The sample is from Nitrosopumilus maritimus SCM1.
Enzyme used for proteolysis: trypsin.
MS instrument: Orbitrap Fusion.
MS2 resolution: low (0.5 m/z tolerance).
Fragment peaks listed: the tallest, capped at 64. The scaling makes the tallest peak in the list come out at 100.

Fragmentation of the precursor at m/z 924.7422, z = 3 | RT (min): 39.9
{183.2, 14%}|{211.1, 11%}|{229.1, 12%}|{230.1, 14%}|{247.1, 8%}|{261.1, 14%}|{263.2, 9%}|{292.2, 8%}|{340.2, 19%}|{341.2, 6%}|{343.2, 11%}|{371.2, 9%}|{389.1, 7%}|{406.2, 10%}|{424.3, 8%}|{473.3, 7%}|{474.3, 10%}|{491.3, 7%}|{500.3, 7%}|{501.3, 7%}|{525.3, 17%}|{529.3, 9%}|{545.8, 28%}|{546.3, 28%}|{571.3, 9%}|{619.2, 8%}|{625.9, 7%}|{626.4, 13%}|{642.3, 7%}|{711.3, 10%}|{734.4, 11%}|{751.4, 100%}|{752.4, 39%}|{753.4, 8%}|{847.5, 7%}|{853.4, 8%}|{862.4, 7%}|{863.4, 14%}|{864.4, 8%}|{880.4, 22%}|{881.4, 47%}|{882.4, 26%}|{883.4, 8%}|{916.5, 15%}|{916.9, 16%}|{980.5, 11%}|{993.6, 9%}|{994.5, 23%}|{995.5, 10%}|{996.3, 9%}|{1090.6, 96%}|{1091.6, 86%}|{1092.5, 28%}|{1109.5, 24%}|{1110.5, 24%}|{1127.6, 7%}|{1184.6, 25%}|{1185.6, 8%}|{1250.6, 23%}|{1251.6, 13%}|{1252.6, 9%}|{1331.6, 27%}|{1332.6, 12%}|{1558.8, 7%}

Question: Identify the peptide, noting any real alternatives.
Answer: FDADM(+15.99)DGILDINDAC(+57.02)PLEPETYNK
Conf.: 0.99

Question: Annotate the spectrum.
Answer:
m/z 751.4: y6
m/z 1090.6: y9
m/z 881.4: b8
m/z 752.4: y6+i
m/z 545.8: y9^2
m/z 882.4: b8+i
m/z 1109.5: b10
m/z 994.5: b9
m/z 1250.6: y10
m/z 880.4: y7
m/z 525.3: y4
m/z 863.4: b8-18 or y7-17
m/z 261.1: y2
m/z 1251.6: y10+i
m/z 734.4: y6-17
m/z 995.5: b9+i
m/z 711.3: b6
m/z 406.2: y3-18
m/z 263.2: b2
m/z 993.6: y8
m/z 853.4: a8
m/z 424.3: y3
m/z 862.4: y7-18
m/z 625.9: y10^2

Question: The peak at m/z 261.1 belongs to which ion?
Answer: At m/z 261.1 the ion is y2, which denotes the last 2 residues (NK), charge 1+.

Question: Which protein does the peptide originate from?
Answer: Thrombospondin type 3 repeat (Nmar_1527, A9A4W9), residues 354 to 377.